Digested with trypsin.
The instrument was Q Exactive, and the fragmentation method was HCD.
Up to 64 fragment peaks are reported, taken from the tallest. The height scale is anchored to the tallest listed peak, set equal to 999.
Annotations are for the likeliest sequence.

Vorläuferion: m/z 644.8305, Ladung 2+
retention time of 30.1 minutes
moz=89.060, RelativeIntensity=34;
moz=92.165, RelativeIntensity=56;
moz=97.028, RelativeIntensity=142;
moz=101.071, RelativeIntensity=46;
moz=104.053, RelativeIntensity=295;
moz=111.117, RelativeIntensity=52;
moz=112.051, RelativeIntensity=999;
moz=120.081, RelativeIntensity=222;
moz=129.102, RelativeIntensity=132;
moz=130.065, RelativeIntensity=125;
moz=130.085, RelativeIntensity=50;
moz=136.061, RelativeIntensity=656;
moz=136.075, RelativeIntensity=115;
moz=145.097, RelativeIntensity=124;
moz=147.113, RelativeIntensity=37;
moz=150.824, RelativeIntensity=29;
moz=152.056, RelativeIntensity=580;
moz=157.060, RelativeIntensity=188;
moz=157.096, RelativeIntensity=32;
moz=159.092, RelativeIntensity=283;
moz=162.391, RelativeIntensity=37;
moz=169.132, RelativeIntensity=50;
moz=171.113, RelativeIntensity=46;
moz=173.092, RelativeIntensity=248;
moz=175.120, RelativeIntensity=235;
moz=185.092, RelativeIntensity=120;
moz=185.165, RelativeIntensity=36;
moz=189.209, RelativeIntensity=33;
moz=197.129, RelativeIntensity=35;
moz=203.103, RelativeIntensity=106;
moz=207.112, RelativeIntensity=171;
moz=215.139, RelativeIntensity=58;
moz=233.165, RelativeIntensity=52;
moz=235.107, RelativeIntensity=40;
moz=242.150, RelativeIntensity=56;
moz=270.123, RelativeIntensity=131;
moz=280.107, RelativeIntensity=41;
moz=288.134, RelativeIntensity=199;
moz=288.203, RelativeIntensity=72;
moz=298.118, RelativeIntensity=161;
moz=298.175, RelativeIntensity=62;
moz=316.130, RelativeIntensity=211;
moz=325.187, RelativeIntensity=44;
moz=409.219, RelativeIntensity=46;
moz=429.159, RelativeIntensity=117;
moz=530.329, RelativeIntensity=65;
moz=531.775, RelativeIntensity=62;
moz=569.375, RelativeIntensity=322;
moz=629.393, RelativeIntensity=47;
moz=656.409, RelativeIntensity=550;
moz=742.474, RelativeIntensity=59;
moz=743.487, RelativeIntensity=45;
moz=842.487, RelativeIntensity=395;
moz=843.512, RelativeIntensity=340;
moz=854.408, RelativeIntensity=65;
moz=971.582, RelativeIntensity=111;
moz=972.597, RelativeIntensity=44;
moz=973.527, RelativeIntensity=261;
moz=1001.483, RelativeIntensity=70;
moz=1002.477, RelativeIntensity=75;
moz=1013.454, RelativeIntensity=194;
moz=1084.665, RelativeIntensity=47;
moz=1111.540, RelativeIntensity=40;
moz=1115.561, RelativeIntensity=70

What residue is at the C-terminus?
It is arginine (R).

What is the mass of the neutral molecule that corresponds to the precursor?
1287.646 Da [(m/z − 1.00728) × 2].

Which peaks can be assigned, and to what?
175.120 is y1 +R, 569.375 is y5, 656.409 is y6 +S, 842.487 is y7 +W, 973.527 is y8 +M, 316.130 is b2 +EW, 298.118 is b2-H2O, 429.159 is b3-H2O, 288.134 is a2, 104.053 is M immonium, 159.092 is W immonium

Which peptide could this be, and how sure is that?
EWMWSPVVVR (0.99)
Likely also present: TTLQTLVIELR/2 at m/z 643.89, with 203.103 is b2, 288.203 is y2, 530.329 is y4, 629.393 is y5, 971.582 is y8, 1084.665 is y9